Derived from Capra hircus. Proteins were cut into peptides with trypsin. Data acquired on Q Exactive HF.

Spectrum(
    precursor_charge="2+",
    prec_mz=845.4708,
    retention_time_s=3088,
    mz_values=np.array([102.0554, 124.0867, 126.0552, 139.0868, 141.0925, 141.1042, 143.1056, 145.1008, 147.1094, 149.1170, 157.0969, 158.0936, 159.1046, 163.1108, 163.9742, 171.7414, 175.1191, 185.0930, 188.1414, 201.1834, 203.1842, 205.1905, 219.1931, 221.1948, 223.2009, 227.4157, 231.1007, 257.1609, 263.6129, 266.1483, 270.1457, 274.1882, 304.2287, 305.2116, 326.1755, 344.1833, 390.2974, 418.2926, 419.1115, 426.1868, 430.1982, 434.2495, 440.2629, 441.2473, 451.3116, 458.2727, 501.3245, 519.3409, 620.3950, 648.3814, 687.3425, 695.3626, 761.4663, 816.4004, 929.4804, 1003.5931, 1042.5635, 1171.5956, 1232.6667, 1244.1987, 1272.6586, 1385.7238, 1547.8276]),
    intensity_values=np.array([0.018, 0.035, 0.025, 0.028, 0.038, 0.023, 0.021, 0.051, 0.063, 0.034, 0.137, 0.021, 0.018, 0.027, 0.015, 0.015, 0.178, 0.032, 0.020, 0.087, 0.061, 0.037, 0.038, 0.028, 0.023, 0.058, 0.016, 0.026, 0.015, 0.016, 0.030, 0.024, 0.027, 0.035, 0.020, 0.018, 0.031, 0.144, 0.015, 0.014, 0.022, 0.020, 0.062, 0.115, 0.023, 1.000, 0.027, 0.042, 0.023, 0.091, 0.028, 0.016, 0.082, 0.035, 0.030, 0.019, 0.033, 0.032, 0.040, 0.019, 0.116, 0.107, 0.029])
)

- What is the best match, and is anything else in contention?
  [+304.2054]-LTELLENDPSVR
P(correct): 99%

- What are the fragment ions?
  {"imm E": 102.06, "int(PS-CO)": 157.10, "y1-NH3": 158.09, "y1": 175.12, "int(PS)": 185.09, "y2-NH3": 257.16, "y2": 274.19, "intact tag": 305.21, "int(TEL)": 344.18, "a1": 390.30, "b1": 418.29, "y4-H2O": 440.26, "y4-NH3": 441.25, "y4": 458.27, "b2-H2O": 501.32, "b2": 519.34, "a3": 620.40, "b3": 648.38, "y6": 687.34, "b4": 761.47, "y7": 816.40, "y8": 929.48, "b6": 1003.59, "y9": 1042.56, "y10": 1171.60, "b8": 1232.67, "y11": 1272.66}

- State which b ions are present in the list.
  b1, b2, b3, b4, b6 and b8.

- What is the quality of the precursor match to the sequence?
  The deviation from the calculated m/z of 845.4699 is +1.1 ppm.